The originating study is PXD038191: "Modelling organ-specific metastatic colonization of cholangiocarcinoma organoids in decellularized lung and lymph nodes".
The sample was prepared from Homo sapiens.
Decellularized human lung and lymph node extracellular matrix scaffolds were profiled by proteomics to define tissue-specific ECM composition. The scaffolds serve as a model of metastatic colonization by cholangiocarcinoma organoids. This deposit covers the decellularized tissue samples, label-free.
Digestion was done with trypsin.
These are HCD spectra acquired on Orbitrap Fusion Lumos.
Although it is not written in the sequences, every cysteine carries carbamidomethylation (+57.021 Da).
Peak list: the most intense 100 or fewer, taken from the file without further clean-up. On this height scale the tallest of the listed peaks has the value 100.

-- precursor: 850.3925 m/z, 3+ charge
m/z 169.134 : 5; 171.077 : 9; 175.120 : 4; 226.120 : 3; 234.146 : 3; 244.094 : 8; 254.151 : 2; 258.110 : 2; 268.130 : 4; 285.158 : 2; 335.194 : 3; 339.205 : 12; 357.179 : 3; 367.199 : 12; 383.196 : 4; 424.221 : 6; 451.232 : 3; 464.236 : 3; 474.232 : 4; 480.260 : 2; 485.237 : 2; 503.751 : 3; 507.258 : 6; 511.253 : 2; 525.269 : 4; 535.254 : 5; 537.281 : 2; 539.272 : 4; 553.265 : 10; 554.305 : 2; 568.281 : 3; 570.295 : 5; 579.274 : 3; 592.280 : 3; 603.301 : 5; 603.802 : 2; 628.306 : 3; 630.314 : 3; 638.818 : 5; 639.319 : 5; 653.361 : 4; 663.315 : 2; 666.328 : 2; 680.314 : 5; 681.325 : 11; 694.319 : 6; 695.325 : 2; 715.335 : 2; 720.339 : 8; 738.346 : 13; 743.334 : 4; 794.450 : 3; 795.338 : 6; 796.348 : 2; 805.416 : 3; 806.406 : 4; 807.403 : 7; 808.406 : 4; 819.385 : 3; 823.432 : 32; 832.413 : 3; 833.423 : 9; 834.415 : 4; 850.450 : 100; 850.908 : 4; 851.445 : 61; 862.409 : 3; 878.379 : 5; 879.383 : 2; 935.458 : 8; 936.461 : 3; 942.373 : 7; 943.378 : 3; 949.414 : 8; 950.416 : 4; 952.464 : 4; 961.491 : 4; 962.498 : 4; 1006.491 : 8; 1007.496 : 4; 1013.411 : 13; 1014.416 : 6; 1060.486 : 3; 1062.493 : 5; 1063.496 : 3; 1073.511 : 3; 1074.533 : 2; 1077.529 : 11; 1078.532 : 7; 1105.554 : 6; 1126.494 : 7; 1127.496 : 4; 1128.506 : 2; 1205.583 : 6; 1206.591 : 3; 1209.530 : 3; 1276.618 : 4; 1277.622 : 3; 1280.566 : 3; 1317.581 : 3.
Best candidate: DQLEAHIQAAQAM[+15.9949]LAM[+15.9949]DTDETSK
How sure: 99%
Other possibilities: none
Mods: oxidation on M13 and oxidation on M16; Monoisotopic mass: 2548.1421 Da; Error: +5.3 ppm; Explained intensity: 34%; From protein: Laminin subunit alpha-5 (LAMA5, O15230); Protein positions: 2605-2627; Species: Homo sapiens; Order taken from the database: D1-Q2, E4-H6, T18-D19, S22-K23
Peak annotations: 234.146 y2, 335.194 y3, 464.236 y4, 680.314 y6, 795.338 y7, 942.373 y8, 1013.411 y9, 1126.494 y10, 244.094 b2, 357.179 b3, 694.319 b6, 807.403 b7, 935.458 b8, 1006.491 b9, 503.751 b9 2+, 1077.529 b10, 539.272 b10 2+, 1205.583 b11, 603.301 b11 2+, 1276.618 b12, 638.818 b12 2+, 878.379 y8-CH4SO, 949.414 y9-CH4SO, 1062.493 y10-CH4SO, 1209.530 y11-CH4SO, 1280.566 y12-CH4SO, 630.314 b12-NH3 2+, 451.232 LEAH internal, 603.802 b11 2+ M+1, 639.319 b12 2+ M+1, 695.325 b6 M+1, 796.348 y7 M+1, 808.406 b7 M+1, 879.383 y8-CH4SO M+1, 936.461 b8 M+1, 943.378 y8 M+1, 950.416 y9-CH4SO M+1, 1007.496 b9 M+1, 1014.416 y9 M+1, 1063.496 y10-CH4SO M+1, 1078.532 b10 M+1, 1127.496 y10 M+1, 1128.506 y10 M+2, 1206.591 b11 M+1, 1277.622 b12 M+1